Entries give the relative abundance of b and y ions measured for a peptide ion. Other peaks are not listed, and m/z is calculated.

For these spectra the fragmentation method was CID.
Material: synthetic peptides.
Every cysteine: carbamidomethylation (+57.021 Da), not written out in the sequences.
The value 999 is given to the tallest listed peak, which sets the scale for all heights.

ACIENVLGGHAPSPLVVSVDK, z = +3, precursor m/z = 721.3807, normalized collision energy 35
232.0750 | 50 = b2+
345.1591 | 30 = b3+
448.2402 | 20 = y4+
474.2017 | 20 = b4+
520.8030 | 40 = y10++
526.2531 | 20 = b10++
547.3086 | 30 = y5+
556.3215 | 20 = y11++
561.7717 | 20 = b11++
588.2446 | 10 = b5+
624.8510 | 20 = y12++
646.3770 | 40 = y6+
653.8141 | 50 = b13++
681.8724 | 240 = y14++
687.3130 | 70 = b6+
702.3405 | 30 = b14++
738.4145 | 210 = y15++
759.4611 | 10 = y7+
787.9487 | 60 = y16++
800.3971 | 40 = b7+
808.4167 | 30 = b16++
844.9702 | 150 = y17++
856.5139 | 30 = y8+
857.4186 | 30 = b8+
857.9509 | 20 = b17++
901.4669 | 20 = b18++
909.4915 | 549 = y18++
966.0334 | 999 = y19++
1040.5986 | 70 = y10+
1111.6357 | 10 = y11+
1122.5360 | 10 = b11+

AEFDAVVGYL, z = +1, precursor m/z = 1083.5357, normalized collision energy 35
451.2551 | 10 = y4+
463.1823 | 30 = b4+
534.2195 | 30 = b5+
550.3235 | 20 = y5+
621.3607 | 10 = y6+
633.2878 | 240 = b6+
732.3563 | 300 = b7+
736.3876 | 10 = y7+
789.3777 | 190 = b8+
883.4560 | 10 = y8+
952.4411 | 999 = b9+

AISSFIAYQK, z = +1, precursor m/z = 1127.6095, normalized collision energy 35
438.2347 | 380 = y3+
506.2609 | 380 = b5+
509.2718 | 999 = y4+
619.3450 | 220 = b6+
622.3559 | 370 = y5+
690.3821 | 260 = b7+
769.4243 | 240 = y6+
853.4454 | 350 = b8+
856.4564 | 310 = y7+
943.4883 | 789 = y8+
981.5040 | 300 = b9+
1056.5724 | 40 = y9+